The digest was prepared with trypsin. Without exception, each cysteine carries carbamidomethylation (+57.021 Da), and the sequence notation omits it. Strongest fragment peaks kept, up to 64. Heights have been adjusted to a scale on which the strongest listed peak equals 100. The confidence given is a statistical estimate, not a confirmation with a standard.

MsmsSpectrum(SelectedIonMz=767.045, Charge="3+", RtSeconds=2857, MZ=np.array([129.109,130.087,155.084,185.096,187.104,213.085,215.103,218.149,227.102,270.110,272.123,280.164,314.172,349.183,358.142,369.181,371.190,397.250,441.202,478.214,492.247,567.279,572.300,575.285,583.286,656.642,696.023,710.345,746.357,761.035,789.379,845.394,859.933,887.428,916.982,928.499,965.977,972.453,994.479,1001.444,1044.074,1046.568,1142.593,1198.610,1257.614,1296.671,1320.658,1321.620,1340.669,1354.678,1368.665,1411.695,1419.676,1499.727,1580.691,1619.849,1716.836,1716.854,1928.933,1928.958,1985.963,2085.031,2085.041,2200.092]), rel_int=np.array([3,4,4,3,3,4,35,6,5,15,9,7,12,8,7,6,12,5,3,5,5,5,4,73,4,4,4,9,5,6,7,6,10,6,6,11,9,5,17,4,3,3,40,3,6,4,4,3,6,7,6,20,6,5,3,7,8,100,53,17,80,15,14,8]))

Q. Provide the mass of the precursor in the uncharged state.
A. 2298.113 Da = 3 × (m/z − 1.00728).

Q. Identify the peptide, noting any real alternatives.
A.
  VDVGPDPSLVYRPDVDPEMAK	99%

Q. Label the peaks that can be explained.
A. [(218.149, "y2+"), (575.285, "y5+"), (789.379, "y7+"), (1001.444, "y9+"), (1419.676, "y12+"), (710.345, "y12++"), (1716.854, "y15+"), (1928.933, "y17+"), (1985.963, "y18+"), (2085.031, "y19+"), (2200.092, "y20+"), (215.103, "b2+"), (314.172, "b3+"), (371.190, "b4+"), (1142.593, "b11+"), (130.087, "y1-NH3+"), (187.104, "a2+"), (761.035, "prec-H2O+++"), (213.085, "internal PD"), (227.102, "internal PE"), (272.123, "internal DVG"), (358.142, "internal PEM")]

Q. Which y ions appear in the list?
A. y2, y5, y7, y9, y12, y15, y17, y18, y19 and y20.

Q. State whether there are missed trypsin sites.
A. Missed cleavages: none.